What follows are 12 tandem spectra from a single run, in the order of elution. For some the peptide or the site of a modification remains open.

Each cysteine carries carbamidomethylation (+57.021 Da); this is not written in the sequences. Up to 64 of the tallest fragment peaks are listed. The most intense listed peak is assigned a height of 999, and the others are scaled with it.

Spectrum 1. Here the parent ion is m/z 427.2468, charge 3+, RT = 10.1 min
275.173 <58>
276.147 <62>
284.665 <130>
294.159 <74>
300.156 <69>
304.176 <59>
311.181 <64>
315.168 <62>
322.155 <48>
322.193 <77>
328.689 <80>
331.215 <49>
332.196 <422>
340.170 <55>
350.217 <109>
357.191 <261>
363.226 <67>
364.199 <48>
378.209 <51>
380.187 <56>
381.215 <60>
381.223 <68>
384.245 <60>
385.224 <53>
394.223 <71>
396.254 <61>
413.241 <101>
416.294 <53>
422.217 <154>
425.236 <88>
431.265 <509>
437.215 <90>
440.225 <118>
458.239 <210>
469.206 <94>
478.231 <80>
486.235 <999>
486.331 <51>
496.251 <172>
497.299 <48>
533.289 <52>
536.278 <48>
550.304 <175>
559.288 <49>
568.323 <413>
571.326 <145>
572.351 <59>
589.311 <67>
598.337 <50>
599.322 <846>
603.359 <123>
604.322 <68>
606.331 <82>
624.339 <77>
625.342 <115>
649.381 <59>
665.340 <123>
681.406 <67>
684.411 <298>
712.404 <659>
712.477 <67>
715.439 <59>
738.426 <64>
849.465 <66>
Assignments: 275.173 (y2), 332.196 (y3), 431.265 (y4), 568.323 (y5), 284.665 (y5^2), 681.406 (y6), 357.191 (b3), 486.235 (b4), 599.322 (b5), 712.404 (b6), 849.465 (b7), 425.236 (b7^2), 315.168 (y3-NH3), 469.206 (b4-NH3), 458.239 (a4), 571.326 (a5), 684.411 (a6), 294.159 (int HVG), 422.217 (int HVGQ)
Proposed peptide: RAEELIHVGQK (99%)
Molecular formula: C55H94N18O17
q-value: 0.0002

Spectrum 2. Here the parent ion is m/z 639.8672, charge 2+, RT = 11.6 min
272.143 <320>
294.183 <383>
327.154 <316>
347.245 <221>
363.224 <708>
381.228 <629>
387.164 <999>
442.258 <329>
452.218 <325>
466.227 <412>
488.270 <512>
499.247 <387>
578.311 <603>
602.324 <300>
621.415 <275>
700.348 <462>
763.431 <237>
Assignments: 381.228 (y3), 387.164 (b3)
Proposed peptide: RDDIILATHPK (60%)

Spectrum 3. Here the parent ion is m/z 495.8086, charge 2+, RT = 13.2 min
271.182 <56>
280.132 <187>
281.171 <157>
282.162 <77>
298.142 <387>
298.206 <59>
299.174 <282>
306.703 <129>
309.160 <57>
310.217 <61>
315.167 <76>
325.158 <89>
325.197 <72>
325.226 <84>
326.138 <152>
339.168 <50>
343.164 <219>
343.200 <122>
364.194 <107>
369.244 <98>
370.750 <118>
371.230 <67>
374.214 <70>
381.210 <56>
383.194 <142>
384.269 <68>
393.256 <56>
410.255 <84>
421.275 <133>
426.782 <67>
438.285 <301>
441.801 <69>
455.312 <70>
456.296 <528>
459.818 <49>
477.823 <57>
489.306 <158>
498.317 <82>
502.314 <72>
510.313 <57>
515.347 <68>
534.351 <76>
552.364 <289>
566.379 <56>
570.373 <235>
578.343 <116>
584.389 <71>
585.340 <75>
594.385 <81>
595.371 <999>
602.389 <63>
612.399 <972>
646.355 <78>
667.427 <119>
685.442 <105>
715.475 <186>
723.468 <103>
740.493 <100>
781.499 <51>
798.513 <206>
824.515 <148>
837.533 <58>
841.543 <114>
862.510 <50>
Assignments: 489.306 (y4), 602.389 (y5), 715.475 (y6), 862.510 (y7), 502.314 (b4), 371.230 (y3-NH3), 798.513 (y7-CH4SO), 325.226 (b3-CH4SO), 585.340 (b5-H2O)
Proposed peptide: KM[Oxidation]LLTQIK (85%)
Molecular formula: C44H83N11O12S
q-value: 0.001
Likely co-fragmented peptide: DNIQGITKPAIRR/3 at m/z 494.63, with 343.164 (b3), 515.347 (y4), 612.399 (y5), 740.493 (y6), 841.543 (y7)

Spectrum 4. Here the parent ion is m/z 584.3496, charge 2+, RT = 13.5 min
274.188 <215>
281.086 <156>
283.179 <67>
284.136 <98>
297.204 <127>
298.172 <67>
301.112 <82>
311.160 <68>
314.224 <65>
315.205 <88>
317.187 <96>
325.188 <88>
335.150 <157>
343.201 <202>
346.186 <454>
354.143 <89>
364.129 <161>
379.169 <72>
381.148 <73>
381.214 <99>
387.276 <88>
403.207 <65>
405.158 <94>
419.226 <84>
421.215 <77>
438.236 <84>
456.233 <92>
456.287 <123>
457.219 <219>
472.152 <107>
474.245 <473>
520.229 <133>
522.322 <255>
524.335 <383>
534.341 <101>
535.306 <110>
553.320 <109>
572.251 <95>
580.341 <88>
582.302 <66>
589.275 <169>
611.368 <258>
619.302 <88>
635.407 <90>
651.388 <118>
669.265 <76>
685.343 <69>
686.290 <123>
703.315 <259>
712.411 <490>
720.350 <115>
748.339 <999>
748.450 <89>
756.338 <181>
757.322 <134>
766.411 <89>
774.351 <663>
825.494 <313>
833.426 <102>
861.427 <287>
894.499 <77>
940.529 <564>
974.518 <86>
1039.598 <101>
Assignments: 274.188 (y2), 387.276 (y3), 524.335 (y4), 611.368 (y5), 712.411 (y6), 825.494 (y7), 940.529 (y8), 1039.598 (y9), 343.201 (b3), 456.287 (b4), 894.499 (b8), 325.188 (b3-H2O), 315.205 (a3)
Proposed peptide: KVDLTSHIVR (99%)
Molecular formula: C51H90N16O15
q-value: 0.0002

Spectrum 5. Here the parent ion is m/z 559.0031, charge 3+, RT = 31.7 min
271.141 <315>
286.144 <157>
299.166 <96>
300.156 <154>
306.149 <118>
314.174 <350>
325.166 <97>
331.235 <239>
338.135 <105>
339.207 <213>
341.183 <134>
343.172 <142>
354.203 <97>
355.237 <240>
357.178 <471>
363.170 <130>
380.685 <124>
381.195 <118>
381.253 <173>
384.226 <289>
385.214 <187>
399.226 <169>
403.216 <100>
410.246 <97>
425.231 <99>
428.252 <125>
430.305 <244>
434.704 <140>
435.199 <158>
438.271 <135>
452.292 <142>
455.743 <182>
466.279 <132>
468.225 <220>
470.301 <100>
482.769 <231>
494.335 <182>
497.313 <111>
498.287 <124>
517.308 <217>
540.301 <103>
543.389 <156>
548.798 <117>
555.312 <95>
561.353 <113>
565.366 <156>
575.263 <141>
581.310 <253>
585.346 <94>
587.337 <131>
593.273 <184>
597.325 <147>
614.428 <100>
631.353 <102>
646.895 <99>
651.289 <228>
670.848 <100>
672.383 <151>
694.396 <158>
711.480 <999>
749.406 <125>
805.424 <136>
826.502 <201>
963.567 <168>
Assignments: 331.235 (y3), 430.305 (y4), 543.389 (y5), 614.428 (y6), 711.480 (y7), 826.502 (y8), 963.567 (y9), 271.141 (b3), 384.226 (b4), 497.313 (b5), 482.769 (b9^2), 355.237 (int QLL), 381.253 (int PAIV), 466.279 (int LSKH), 468.225 (int SKHD), 494.335 (int PAIVL)
Proposed peptide: AAQLLSKHDPAIVLAK (90%)
Molecular formula: C76H131N21O21
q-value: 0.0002

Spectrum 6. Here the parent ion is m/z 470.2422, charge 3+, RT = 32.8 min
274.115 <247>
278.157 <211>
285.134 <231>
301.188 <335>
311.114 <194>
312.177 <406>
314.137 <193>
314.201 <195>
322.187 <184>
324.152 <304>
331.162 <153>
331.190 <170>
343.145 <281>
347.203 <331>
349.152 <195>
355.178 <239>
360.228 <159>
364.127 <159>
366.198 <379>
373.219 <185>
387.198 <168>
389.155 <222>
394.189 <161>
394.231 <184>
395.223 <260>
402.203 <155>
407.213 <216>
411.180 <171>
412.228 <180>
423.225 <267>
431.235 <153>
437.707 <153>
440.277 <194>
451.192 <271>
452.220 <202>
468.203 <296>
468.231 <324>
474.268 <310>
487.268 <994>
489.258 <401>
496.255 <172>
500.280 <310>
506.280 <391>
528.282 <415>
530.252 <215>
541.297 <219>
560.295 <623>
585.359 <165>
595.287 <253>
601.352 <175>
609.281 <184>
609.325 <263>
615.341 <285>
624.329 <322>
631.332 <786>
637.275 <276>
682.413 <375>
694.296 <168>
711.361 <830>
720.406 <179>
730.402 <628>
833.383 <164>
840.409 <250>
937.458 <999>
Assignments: 301.188 (y3), 487.268 (y4), 624.329 (y5), 711.361 (y6), 840.409 (y7), 937.458 (y8), 631.332 (y11^2), 314.137 (int PES), 411.180 (int SHW), 468.203 (int SHWG), 637.275 (int PESHW), 694.296 (int PESHWG)
Proposed peptide: FLPNPESHWGPK (99%)
Molecular formula: C67H93N17O17
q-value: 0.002

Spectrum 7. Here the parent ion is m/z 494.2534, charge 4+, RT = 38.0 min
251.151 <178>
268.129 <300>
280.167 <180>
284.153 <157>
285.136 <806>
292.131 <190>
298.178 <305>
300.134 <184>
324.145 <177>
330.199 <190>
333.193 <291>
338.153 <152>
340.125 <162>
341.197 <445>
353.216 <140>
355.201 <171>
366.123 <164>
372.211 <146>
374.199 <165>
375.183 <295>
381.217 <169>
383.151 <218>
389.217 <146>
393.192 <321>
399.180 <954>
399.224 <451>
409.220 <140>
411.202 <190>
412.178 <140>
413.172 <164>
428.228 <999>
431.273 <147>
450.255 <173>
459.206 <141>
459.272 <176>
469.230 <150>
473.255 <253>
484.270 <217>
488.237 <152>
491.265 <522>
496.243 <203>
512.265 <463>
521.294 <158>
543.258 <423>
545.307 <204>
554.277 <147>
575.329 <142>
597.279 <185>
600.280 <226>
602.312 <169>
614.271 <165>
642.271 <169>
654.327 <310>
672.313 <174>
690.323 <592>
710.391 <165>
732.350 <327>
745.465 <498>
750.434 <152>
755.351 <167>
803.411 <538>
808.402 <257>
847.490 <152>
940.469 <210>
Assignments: 341.197 (y3), 428.228 (y4), 543.258 (y5), 690.323 (y6), 803.411 (y7), 940.469 (y8), 411.202 (y4-NH3), 672.313 (y6-H2O), 298.178 (b3-H2O), 399.224 (b4-H2O), 808.402 (b15-H2O^2), 340.125 (int DSH), 383.151 (int NMH)
Proposed peptide: LTTTIGTTNMHLFDSHGK (90%)
Molecular formula: C85H136N24O28S
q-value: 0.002
Likely co-fragmented peptide: FHNIYGPYGTWK/3 at m/z 494.91, with 285.136 (b2), 333.193 (y2), 399.180 (b3), 491.265 (y4), 512.265 (b4), 654.327 (y5), 732.350 (b6)

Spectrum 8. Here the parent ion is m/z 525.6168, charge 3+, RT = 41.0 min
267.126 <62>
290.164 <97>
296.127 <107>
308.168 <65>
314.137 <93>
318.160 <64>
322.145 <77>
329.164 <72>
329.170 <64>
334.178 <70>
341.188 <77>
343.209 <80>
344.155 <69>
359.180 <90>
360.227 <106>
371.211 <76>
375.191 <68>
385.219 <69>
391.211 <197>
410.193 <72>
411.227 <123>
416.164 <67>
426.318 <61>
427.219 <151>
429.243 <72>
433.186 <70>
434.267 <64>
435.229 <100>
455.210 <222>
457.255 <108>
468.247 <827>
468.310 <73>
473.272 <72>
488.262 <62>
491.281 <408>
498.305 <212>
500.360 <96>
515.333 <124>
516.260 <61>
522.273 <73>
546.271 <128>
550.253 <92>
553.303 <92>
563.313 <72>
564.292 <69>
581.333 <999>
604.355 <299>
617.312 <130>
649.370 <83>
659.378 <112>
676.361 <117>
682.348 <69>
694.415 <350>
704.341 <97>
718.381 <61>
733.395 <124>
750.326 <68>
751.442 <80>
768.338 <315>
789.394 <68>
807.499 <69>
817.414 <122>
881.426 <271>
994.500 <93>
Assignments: 411.227 (y3), 468.247 (y4), 581.333 (y5), 694.415 (y6), 807.499 (y7), 455.210 (b4), 768.338 (b7), 881.426 (b8), 994.500 (b9), 563.313 (y5-H2O), 391.211 (b4-CH4SO), 488.262 (b5-CH4SO), 704.341 (b7-CH4SO), 750.326 (b7-H2O), 296.127 (int PSE-H2O), 314.137 (int PSE), 334.178 (int IGY), 427.219 (int PSEI), 435.229 (int IGYT)
Proposed peptide: M[Oxidation]GLHPSEIIIGYTK (90%)
Molecular formula: C71H115N17O21S
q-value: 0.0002

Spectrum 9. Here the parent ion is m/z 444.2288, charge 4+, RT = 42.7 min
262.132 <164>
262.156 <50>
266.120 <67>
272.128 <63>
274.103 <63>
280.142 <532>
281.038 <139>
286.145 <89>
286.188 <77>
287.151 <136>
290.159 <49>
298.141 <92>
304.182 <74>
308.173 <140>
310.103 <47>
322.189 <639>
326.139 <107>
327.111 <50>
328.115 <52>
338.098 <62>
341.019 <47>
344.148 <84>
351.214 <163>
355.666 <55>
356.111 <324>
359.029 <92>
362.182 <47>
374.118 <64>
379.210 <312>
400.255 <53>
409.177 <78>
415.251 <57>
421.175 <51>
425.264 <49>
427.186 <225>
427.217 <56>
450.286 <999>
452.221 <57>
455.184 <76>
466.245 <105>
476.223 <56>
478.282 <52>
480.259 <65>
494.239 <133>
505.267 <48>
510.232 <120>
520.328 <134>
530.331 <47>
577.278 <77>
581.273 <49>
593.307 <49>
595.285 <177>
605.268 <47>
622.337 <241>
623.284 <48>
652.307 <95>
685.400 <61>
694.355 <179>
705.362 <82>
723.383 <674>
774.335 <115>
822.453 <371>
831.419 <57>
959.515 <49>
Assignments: 450.286 (y3), 622.337 (y5), 723.383 (y6), 822.453 (y7), 959.515 (y8), 480.259 (y8^2), 286.188 (y2-NH3), 274.103 (int TGD), 280.142 (int AAH), 308.173 (int AHV), 326.139 (int EDV-H2O), 344.148 (int EDV), 379.210 (int VAAH), 421.175 (int TGDF)
Proposed peptide: SLEEDVAAHVTGDFRK (90%)
Molecular formula: C76H120N22O27
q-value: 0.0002

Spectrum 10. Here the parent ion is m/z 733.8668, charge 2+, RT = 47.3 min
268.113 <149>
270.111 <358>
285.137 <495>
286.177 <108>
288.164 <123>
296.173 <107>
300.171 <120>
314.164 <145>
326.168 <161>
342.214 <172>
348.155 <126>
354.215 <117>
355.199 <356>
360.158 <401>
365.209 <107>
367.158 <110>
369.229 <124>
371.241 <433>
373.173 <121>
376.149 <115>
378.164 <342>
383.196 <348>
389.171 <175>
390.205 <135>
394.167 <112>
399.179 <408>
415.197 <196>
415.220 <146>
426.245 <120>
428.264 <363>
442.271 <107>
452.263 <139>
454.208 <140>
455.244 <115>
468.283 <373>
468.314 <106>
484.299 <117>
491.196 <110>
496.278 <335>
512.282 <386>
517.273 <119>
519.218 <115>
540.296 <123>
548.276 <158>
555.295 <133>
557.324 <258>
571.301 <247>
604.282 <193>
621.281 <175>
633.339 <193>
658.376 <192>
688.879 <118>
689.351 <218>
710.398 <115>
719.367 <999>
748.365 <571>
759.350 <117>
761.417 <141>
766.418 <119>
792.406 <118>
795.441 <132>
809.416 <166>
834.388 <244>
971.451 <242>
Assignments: 719.367 (y5), 834.388 (y6), 971.451 (y7), 270.111 (b3), 383.196 (b4), 496.278 (b5), 633.339 (b6), 748.365 (b7), 355.199 (a4), 468.283 (a5)
Proposed peptide: GPDILHDPWFNR (90%)
Molecular formula: C68H95N19O18
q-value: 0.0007

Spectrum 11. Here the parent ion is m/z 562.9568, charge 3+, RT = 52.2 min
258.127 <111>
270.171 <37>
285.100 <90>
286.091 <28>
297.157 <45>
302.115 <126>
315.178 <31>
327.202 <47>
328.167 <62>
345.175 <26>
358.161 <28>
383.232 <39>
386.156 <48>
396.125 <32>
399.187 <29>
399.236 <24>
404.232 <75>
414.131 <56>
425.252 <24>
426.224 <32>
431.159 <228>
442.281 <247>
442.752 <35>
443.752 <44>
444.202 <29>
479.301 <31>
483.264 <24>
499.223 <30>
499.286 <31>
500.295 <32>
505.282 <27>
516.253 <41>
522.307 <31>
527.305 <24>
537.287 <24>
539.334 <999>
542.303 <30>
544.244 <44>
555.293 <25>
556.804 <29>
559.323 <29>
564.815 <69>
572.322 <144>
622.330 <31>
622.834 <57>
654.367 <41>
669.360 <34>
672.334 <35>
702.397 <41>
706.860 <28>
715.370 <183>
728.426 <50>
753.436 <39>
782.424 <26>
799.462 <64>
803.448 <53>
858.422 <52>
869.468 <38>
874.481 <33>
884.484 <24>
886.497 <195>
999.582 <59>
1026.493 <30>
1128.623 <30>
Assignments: 404.232 (y3), 572.322 (y5), 728.426 (y6), 799.462 (y7), 886.497 (y8), 443.752 (y8^2), 999.582 (y9), 500.295 (y9^2), 1128.623 (y10), 564.815 (y10^2), 622.330 (y11^2), 715.370 (y12^2), 258.127 (b2), 444.202 (b3), 555.293 (y5-NH3), 869.468 (y8-NH3), 706.860 (y12-NH3^2), 315.178 (int SAR), 358.161 (int DEI), 431.159 (int WDE), 544.244 (int WDEI)
Proposed peptide: AWWDEISARPAWAK (99%)
Molecular formula: C80H111N21O20
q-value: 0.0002
Likely co-fragmented peptide: MIPTKPMVVETFATYPPLGR/4 at m/z 562.81, with 442.281 (y4), 539.334 (y5), 702.397 (y6), 803.448 (y7), 874.481 (y8)

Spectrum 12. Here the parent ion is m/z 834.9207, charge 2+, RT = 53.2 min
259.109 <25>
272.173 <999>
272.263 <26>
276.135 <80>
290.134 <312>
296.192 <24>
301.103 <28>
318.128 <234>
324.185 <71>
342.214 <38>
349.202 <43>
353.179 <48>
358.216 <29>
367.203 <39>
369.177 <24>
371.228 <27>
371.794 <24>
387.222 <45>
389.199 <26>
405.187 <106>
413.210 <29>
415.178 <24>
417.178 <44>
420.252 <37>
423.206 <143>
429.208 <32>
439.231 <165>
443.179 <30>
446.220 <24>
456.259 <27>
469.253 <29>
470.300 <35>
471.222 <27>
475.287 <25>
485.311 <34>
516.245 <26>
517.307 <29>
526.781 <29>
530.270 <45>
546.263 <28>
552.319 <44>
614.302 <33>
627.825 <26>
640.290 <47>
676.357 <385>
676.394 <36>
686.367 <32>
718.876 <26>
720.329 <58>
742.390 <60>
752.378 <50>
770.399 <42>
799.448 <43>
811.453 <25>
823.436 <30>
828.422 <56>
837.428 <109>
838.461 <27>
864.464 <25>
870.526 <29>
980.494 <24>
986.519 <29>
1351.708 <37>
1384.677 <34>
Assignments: 530.270 (y4), 686.367 (y5), 799.448 (y6), 627.825 (y11^2), 1351.708 (y12), 676.357 (y12^2), 318.128 (b2), 415.178 (b3), 290.134 (a2), 456.259 (int GELR)
Proposed peptide: WMPPATGELRPEVW (90%)
Molecular formula: C78H113N19O20S
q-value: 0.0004

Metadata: The sample is from Hordeum vulgare. Experimental condition: strain: Morex. Peptides were generated by digestion with trypsin. The instrument used was maXis.